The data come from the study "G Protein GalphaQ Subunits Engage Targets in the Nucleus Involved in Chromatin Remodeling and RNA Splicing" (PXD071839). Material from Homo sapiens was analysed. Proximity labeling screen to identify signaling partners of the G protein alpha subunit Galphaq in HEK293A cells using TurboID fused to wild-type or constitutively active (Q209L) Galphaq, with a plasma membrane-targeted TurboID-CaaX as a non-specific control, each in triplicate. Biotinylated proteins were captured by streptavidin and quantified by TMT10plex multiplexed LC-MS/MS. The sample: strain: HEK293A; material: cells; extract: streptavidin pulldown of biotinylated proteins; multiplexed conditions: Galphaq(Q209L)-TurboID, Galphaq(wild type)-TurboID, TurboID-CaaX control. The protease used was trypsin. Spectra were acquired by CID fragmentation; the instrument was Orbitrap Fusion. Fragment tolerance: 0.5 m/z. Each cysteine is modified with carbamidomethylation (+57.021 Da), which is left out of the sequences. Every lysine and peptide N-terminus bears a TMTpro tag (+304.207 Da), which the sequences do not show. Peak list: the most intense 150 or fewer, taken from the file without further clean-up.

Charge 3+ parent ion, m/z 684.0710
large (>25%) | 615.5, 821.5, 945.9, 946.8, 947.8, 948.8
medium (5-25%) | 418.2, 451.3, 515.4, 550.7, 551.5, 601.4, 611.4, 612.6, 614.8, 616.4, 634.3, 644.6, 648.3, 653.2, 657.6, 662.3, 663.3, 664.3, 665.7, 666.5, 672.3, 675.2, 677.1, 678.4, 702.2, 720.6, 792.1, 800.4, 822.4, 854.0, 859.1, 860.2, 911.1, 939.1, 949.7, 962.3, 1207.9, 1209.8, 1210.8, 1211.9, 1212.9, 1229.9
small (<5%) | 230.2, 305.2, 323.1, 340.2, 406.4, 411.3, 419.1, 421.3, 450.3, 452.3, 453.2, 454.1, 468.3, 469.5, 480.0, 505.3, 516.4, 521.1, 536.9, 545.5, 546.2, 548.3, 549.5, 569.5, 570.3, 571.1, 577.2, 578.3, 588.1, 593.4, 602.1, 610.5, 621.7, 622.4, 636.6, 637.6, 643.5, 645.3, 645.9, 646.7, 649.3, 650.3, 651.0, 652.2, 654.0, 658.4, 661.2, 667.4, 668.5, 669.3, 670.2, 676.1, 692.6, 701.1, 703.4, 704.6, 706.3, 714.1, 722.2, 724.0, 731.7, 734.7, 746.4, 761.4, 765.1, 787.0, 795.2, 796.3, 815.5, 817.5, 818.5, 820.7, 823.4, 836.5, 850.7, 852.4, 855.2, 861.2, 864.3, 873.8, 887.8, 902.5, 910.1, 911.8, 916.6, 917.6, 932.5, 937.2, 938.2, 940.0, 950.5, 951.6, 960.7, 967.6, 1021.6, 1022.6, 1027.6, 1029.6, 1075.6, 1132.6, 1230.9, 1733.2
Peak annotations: 411.3: y(4)(2+), 451.3: y(1), 452.3: y(1) 13C, 468.3: b(1), 515.4: b(3)(2+), 550.7: b(4)(2+), 611.4: y(2), 612.6: y(2) 13C, 615.5: b(5)(2+), 678.4: parent-H2O(3+), 720.6: b(7)(2+), 821.5: y(4), 822.4: y(4) 13C, 1021.6: y(6), 1022.6: y(6) 13C, 1029.6: b(3), 1229.9: b(5), 1230.9: b(5) 13C
Leading candidate: YKEAEPLCK (prob. 0.99)
Chemical formula: C74[13C]21H155N15[15N]6O25S
Precursor mass error: +7.9 ppm
Observed mass: 2049.191 Da